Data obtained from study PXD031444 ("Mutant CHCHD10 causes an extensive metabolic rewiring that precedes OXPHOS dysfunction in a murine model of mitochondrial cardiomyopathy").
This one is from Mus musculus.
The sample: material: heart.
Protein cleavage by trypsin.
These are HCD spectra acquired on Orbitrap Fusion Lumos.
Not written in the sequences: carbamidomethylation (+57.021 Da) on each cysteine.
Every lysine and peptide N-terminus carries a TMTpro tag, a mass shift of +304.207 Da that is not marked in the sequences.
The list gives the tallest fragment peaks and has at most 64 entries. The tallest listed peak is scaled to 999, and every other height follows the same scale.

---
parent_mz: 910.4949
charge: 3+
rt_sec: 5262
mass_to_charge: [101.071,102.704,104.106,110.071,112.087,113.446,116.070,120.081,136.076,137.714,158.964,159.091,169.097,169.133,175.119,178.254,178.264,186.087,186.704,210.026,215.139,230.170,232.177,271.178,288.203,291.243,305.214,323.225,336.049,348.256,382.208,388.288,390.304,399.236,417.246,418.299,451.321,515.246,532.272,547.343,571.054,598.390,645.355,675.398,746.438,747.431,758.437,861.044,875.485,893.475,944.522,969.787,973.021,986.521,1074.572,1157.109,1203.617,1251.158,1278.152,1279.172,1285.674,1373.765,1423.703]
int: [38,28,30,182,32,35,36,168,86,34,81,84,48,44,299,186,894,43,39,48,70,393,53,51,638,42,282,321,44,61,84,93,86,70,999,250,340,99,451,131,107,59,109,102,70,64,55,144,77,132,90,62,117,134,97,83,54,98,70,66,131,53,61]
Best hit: LEQAEKGYEEWLLN[+0.9840]EIR (0.99)
Elemental formula: C111[13C]14H195N25[15N]4O38
Backbone bonds with an ion: 12 of 16
Peak annotations: imm Q at 101.071; imm R-NH3 at 112.087; imm Y at 136.076; imm W at 159.091; y1 at 175.119; y2-NH3 at 271.178; y2 at 288.203; intact tag at 305.214; a1 at 390.304; y3-H2O at 399.236; y3 at 417.246; b1 at 418.299; y4-NH3 at 515.246; y4 at 532.272; b2 at 547.343; y5 at 645.355; b3 at 675.398; b4 at 746.438; y6 at 758.437; b5 at 875.485; b10 2+ at 893.475; y7 at 944.522; b11 2+ at 986.521; b14 2+ at 1157.109